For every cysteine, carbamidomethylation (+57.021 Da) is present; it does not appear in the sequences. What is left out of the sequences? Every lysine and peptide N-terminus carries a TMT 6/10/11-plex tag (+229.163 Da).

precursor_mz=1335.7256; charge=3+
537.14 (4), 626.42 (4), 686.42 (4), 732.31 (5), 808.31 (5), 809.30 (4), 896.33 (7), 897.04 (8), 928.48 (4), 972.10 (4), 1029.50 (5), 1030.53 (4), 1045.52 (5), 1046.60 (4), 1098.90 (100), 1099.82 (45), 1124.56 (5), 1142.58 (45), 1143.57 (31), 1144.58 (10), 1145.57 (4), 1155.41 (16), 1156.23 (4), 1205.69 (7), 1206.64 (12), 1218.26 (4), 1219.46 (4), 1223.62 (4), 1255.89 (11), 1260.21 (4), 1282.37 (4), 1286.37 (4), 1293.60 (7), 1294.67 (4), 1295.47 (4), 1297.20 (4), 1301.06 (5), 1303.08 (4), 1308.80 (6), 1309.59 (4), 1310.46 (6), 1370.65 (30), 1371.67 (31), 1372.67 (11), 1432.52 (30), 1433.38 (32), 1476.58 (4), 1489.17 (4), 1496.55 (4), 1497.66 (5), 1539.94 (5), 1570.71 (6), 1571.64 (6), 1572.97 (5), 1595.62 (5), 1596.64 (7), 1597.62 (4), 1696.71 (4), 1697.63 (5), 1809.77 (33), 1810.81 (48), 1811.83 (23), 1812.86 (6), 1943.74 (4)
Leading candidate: GEGAGIDVTLPAGEVTLPGVSGDISLPEVALEGLEGK, very likely
Mods: only the fixed ones
Formula: C171[13C]8H296N40[15N]2O60
Intensity explained: 54%
Bonds covered: 12 of 36
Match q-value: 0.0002
Residues whose order the peaks leave open: G1-T9, P11-E14, P18-V20, S21-I24, S25-L26, P27-V29, A30-L31, G33-K37
Fragment matches: 732.31 y5, 972.10 y17++, 1029.50 b9, 1030.53 b9 13C, 1045.52 y8, 1046.60 y8 13C, 1098.90 y20++, 1124.56 b10-H2O, 1142.58 b10, 1143.57 b10 13C, 1155.41 y21++, 1205.69 y22++, 1218.26 b24++, 1370.65 y11, 1371.67 y11 13C, 1432.52 y27++, 1496.55 b14, 1497.66 b14 13C, 1570.71 y13, 1571.64 y13 13C, 1572.97 b31++, 1595.62 b15, 1696.71 b16, 1809.77 b17

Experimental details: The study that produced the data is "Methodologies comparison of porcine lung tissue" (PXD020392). The sample was taken from Sus scrofa domesticus. Sample details: material: lung tissue; tmt mix: control and hydrogen sulfide inhalation lung samples; fraction: fraction 4. The digest was prepared with trypsin. Acquired on Orbitrap Fusion Lumos with CID. MS2 resolution: low (0.5 m/z tolerance).